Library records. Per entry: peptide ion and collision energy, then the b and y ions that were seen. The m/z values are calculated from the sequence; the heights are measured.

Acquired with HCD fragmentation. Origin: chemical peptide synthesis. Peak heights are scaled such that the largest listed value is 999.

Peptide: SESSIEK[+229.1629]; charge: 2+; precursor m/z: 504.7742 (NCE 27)
217.0819 230 b(2)
304.1139 70 b(3)
376.2757 190 y(1)
391.1460 40 b(4)
396.7369 70 y(5) 2+
504.2300 20 b(5)
505.3183 999 y(2)
618.4024 140 y(3)
705.4344 120 y(4)
792.4664 160 y(5)

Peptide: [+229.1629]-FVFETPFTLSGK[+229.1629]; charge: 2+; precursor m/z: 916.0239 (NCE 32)
376.2757 140 y(1)
377.2386 649 b(1)
433.2972 260 y(2)
476.3070 709 b(2)
489.7947 20 y(7) 2+
520.3292 390 y(3)
540.3185 10 y(8) 2+
623.3754 310 b(3)
633.4133 170 y(4)
734.4610 170 y(5)
752.4180 659 b(4)
853.4657 729 b(5)
881.5294 70 y(6)
950.5185 10 b(6)
978.5822 999 y(7)
1079.6299 340 y(8)
1097.5869 60 b(7)
1198.6345 80 b(8)
1208.6724 180 y(9)
1311.7186 60 b(9)
1355.7408 290 y(10)
1398.7506 30 b(10)
1454.8092 160 y(11)

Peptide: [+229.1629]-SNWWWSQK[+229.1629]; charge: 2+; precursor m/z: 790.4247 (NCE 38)
317.2022 370 b(1)
376.2757 999 y(1)
431.2452 689 b(2)
504.3343 280 y(2)
591.3663 809 y(3)
617.3245 689 b(3)
777.4457 589 y(4)
803.4038 490 b(4)
963.5250 220 y(5)
989.4831 230 b(5)
1076.5151 130 b(6)
1149.6042 50 y(6)
1204.5737 70 b(7)
1263.6472 80 y(7)

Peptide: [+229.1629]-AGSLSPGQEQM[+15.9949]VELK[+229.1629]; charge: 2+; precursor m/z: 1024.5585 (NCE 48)
301.2073 400 b(1)
358.2288 430 b(2)
376.2757 400 y(1)
445.2608 999 b(3)
489.3598 190 y(2)
558.3448 330 b(4)
618.4024 110 y(3)
645.3769 310 b(5)
717.4708 40 y(4)
799.4511 30 b(7)
927.5097 40 b(8)
1056.5522 30 b(9)
1184.6108 10 b(10)

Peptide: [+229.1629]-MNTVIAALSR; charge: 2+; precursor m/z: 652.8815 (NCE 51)
175.1190 629 y(1)
262.1510 140 y(2)
361.2107 310 b(1)
375.2350 40 y(3)
446.2722 80 y(4)
475.2536 470 b(2)
517.3093 90 y(5)
576.3013 999 b(3)
675.3697 769 b(4)
729.4617 40 y(7)
788.4538 250 b(5)
830.5094 30 y(8)
859.4909 140 b(6)

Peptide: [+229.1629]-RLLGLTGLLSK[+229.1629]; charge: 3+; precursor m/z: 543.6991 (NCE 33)
288.6996 77 y(3) 2+
376.2757 230 y(1)
391.7761 77 b(5) 2+
442.3000 154 b(6) 2+
463.3078 999 y(2)
470.8107 346 b(7) 2+
527.3527 845 b(8) 2+
576.3918 615 y(3)
583.8948 538 b(9) 2+
627.4108 77 b(10) 2+
689.4759 77 y(4)
746.4974 115 y(5)
782.5450 38 b(5)
940.6141 77 b(7)
1053.6982 77 b(8)

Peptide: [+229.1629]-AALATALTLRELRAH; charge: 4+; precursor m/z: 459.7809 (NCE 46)
156.0768 390 y(1)
227.1139 60 y(2)
248.6532 10 y(4) 2+
301.2073 509 b(1)
372.2444 999 b(2)
383.2150 10 y(3)
447.7670 20 y(7) 2+
485.3285 470 b(3)
496.2990 70 y(4)
498.2909 40 y(8) 2+
537.3365 10 b(13) 3+
554.8329 40 y(9) 2+
556.3656 170 b(4)
590.3515 40 y(10) 2+
625.3416 40 y(5)
657.4133 30 b(5)
727.4506 30 b(12) 2+
728.4504 20 b(6)
781.4427 10 y(6)

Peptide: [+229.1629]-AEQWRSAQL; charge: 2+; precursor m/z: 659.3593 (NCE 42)
132.1019 80 y(1)
260.1605 60 y(2)
301.2073 350 b(1)
331.1976 10 y(3)
430.2499 539 b(2)
450.7481 240 b(5) 2+
494.2641 80 b(6) 2+
529.7827 70 b(7) 2+
558.3085 999 b(3)
574.3307 80 y(5)
593.8120 100 b(8) 2+
744.3878 250 b(4)
760.4100 70 y(6)
888.4686 160 y(7)
987.5209 10 b(6)
1017.5112 100 y(8)

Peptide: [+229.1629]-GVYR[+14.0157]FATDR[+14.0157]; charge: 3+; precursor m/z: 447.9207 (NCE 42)
189.1346 999 y(1)
287.1917 240 b(1)
304.1616 80 y(2)
360.2237 70 b(4) 2+
386.2601 460 b(2)
405.2092 130 y(3)
433.7579 20 b(5) 2+
469.2765 20 b(6) 2+
476.2463 280 y(4)
478.7511 40 y(7) 2+
519.8004 20 b(7) 2+
528.2853 20 y(8) 2+
549.3234 130 b(3)
577.3138 40 b(8) 2+
623.3148 250 y(5)

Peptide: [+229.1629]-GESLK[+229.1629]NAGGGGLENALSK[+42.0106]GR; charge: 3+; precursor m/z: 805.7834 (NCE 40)
175.1190 500 y(1)
287.1917 250 b(1)
416.2343 609 b(2)
487.3078 320 b(5) 2+
489.2780 569 y(4)
503.2663 529 b(3)
544.3292 440 b(6) 2+
616.3503 569 b(4)
693.8907 999 b(11) 2+
750.4327 440 b(12) 2+
787.4421 659 y(7)
814.9540 619 b(13) 2+
871.9755 549 b(14) 2+
1143.6117 330 y(11)
1257.6545 440 y(13)
1328.6917 450 y(14)
1329.7527 280 b(10)
1442.7346 300 y(15)

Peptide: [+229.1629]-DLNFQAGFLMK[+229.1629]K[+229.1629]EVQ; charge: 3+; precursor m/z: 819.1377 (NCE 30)
147.0764 182 y(1)
345.1971 999 b(1)
458.2812 472 b(2)
545.3552 200 y(5) 2+
572.3242 673 b(3)
610.8755 200 y(6) 2+
667.4175 254 y(7) 2+
719.3926 345 b(4)
732.4453 382 y(4)
740.9517 109 y(8) 2+
769.4625 454 y(9) 2+
804.9810 291 y(10) 2+
847.4511 491 b(5)
862.4839 327 b(11) 2+
869.0103 254 y(11) 2+
918.4882 200 b(6)
942.5445 254 y(12) 2+
975.5097 218 b(7)
999.5660 182 y(13) 2+
1056.1080 200 y(14) 2+
1089.7032 182 y(5)
1105.6342 127 b(13) 2+
1122.5781 200 b(8)
1220.7437 164 y(6)

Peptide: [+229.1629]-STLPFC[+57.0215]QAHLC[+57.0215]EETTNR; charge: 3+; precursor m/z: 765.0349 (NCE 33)
175.1190 190 y(1)
289.1619 20 y(2)
317.2022 80 b(1)
390.2096 80 y(3)
418.2499 150 b(2)
491.2572 190 y(4)
531.3340 999 b(3)
580.2617 529 y(9) 2+
615.7802 140 y(10) 2+
620.2998 180 y(5)
628.3867 20 b(4)
636.3239 509 b(9) 2+
679.8095 10 y(11) 2+
692.8658 230 b(10) 2+
749.3424 150 y(6)
759.8248 60 y(12) 2+
772.8812 80 b(11) 2+
775.4551 450 b(5)
837.4025 70 b(12) 2+
881.8854 190 y(14) 2+
901.9238 80 b(13) 2+
909.3730 729 y(7)
935.4858 150 b(6)
938.4274 30 y(15) 2+
1022.4572 549 y(8)
1059.9929 30 b(16) 2+
1063.5444 160 b(7)
1134.5815 350 b(8)
1159.5160 310 y(9)
1230.5531 130 y(10)
1358.6117 40 y(11)

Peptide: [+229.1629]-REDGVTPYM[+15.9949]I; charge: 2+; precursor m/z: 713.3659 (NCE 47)
132.1019 94 y(1)
279.1373 328 y(2)
386.2713 390 b(1)
393.7190 406 b(5) 2+
444.2429 375 b(6) 2+
492.7692 328 b(7) 2+
515.3139 187 b(2)
574.3009 94 b(8) 2+
630.3409 999 b(3)
687.3623 437 b(4)
786.4307 281 b(5)
887.4784 203 b(6)
1147.5945 62 b(8)